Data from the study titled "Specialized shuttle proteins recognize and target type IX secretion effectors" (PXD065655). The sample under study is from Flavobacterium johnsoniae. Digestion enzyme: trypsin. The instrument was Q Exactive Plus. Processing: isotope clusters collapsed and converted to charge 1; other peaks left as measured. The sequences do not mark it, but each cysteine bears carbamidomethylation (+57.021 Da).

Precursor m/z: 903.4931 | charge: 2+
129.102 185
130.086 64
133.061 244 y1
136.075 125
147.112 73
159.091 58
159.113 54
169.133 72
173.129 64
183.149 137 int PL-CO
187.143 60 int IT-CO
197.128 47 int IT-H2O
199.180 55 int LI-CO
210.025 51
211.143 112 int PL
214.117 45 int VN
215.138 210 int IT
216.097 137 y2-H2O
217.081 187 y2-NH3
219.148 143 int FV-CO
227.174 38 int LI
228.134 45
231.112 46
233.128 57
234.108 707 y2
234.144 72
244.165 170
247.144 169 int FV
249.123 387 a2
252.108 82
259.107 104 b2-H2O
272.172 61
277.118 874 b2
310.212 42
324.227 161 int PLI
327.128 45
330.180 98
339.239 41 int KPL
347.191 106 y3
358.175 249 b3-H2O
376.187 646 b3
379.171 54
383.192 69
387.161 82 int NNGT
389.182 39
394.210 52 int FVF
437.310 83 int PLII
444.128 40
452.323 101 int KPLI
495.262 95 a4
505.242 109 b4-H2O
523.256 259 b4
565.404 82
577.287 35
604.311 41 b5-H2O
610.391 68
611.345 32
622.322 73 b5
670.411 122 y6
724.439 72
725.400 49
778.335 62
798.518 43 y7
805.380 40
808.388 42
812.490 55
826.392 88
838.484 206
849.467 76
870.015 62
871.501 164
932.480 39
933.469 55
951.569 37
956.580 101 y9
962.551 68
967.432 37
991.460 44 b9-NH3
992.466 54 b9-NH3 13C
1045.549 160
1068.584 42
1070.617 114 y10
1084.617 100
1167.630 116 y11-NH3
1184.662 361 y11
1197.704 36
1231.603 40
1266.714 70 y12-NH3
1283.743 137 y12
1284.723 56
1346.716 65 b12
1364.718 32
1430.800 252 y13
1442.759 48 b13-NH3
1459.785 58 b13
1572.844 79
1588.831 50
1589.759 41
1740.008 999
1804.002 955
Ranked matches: {"EFVFVNNGTKPLIITN": "99%"}
Mods: none
Chemical formula: C84H132N20O24
Theoretical neutral mass: 1804.9723 Da
Matched intensity: 57%
Backbone bonds with an ion: 12 of 15
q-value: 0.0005
Neutral mass: 1804.972 Da
Termini: one end was not made by the enzyme